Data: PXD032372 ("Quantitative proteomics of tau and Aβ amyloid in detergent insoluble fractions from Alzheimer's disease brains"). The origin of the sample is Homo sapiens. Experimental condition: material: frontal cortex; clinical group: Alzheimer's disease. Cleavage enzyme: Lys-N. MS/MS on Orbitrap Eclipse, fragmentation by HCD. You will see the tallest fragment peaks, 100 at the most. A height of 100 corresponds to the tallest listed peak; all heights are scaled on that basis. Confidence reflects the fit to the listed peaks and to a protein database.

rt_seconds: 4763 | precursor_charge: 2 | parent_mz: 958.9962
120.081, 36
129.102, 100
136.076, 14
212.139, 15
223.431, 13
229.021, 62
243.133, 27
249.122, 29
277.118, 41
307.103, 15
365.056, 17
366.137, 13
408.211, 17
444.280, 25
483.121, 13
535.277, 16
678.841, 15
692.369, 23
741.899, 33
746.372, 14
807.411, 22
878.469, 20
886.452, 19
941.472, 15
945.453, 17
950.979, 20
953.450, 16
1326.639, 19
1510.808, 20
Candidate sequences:
1. KTTIFTDAKESSTVFEL | 90%
Mods: none
Chemical formula: C86H137N19O30
Precursor mass error: -0.0 ppm
Intensity explained: 19%
Bond coverage: 3 of 16
Species: Homo sapiens
Measured neutral mass: 1915.978 Da
Residues the ladder does not order: K1-I4, T6-V14, F15-L17
Explained peaks:
F immonium	120.081
y2-18	243.133
b4	444.280
y12	1326.639
y3	408.211
b2-18	212.139